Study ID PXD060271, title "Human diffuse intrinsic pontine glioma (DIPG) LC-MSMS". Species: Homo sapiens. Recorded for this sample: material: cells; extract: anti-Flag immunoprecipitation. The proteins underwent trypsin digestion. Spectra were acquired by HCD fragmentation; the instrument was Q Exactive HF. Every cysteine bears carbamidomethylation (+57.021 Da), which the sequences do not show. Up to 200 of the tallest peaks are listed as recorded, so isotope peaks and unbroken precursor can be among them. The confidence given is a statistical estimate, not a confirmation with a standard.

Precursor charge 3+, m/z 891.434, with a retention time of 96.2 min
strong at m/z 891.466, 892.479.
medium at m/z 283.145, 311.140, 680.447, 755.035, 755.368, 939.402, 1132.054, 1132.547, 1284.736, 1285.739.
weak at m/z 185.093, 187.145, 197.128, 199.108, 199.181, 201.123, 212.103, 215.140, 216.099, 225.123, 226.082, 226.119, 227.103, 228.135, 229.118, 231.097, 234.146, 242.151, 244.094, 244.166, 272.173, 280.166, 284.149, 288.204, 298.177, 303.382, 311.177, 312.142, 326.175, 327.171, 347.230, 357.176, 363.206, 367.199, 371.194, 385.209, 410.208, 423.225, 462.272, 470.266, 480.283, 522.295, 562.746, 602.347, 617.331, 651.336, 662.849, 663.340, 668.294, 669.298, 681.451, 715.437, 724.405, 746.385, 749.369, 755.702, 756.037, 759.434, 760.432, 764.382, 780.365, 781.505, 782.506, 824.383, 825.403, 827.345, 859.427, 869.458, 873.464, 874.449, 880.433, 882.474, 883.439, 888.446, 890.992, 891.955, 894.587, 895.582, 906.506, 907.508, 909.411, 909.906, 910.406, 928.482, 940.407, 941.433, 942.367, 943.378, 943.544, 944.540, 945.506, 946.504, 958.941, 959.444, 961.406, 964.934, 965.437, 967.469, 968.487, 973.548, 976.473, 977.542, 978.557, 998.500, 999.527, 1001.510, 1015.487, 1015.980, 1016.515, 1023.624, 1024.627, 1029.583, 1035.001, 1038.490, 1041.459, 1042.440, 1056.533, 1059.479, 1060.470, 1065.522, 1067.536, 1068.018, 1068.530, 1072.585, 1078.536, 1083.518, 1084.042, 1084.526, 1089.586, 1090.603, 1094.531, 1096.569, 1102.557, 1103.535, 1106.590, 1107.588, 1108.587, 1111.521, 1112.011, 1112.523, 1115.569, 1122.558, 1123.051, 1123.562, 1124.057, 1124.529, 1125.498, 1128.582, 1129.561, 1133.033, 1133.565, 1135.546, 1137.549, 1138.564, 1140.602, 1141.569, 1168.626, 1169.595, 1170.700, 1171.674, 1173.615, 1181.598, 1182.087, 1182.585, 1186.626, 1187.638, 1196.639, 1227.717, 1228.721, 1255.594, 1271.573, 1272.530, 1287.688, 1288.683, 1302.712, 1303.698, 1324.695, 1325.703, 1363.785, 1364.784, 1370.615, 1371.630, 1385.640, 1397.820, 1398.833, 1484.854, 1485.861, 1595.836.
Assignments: 215.140: y4-NH3 2+, 234.146: y2, 283.145: a2, 284.149: a2 13C, 311.140: b2, 312.142: b2 13C, 347.230: y3, 410.208: b3, 662.849: y12 2+, 668.294: internal PPTQED, 669.298: internal PPTQED 13C, 755.035: y21 3+, 755.368: y21 3+ 13C, 755.702: y21 3+ 13C2, 756.037: y21 3+ 13C3, 759.434: y7, 760.432: y7 13C, 906.506: y8, 907.508: y8 13C, 977.542: y9, 1035.001: y19 2+, 1059.479: b9-H2O, 1083.518: y20 2+, 1128.582: y10, 1132.054: y21 2+, 1132.547: y21 2+ 13C, 1181.598: y22 2+, 1324.695: y12, 1325.703: y12 13C
ID: FYVPPTQEDGVDPVEAFAQNVLSK plus a sodium ion in place of a proton (+21.982 Da), site not determined (0.40); or another sequence or form (0.60)
Measured neutral mass: 2671.280 Da